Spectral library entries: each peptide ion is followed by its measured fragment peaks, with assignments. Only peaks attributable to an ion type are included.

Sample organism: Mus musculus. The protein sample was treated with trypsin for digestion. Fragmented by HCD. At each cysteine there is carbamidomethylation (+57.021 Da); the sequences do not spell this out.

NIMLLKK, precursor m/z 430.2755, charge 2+
{84.081, 0.30} Imm-K-NH3|{86.097, 1.00} Imm-L/I|{129.102, 0.66} y1-H2O|{130.086, 0.17} y1-NH3|{147.113, 0.30} y1|
{200.139, 0.56} a2|{228.135, 0.14} b2|{275.208, 0.10} y2|{632.416, 0.13} y5
Chance of being right: 0.90

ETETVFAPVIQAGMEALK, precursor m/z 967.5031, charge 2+
{147.113, 0.06} y1|{197.128, 0.06} int PV|{201.123, 0.10} int TV|{203.103, 0.11} a2|{213.087, 0.25} b2-H2O|
{231.097, 0.21} b2|{312.155, 0.09} int ETV-H2O|{330.168, 0.06} int ETV|{342.130, 0.11} b3-H2O|{360.139, 0.07} b3|
{438.273, 0.06} int PVIQ|{443.177, 0.36} b4-H2O|{461.188, 0.12} b4|{532.263, 0.06} a5|{542.245, 0.27} b5-H2O|
{560.259, 0.08} b5|{648.338, 0.14} y6|{689.309, 0.06} b6-H2O|{719.376, 0.15} y7|{760.346, 0.07} b7-H2O|
{830.406, 0.07} y8-NH3|{847.433, 0.11} y8|{960.520, 0.11} y9|{1156.639, 1.00} y11|{1227.674, 0.34} y12|
{1374.746, 0.54} y13|{1473.810, 0.06} y14
Chance of being right: 0.99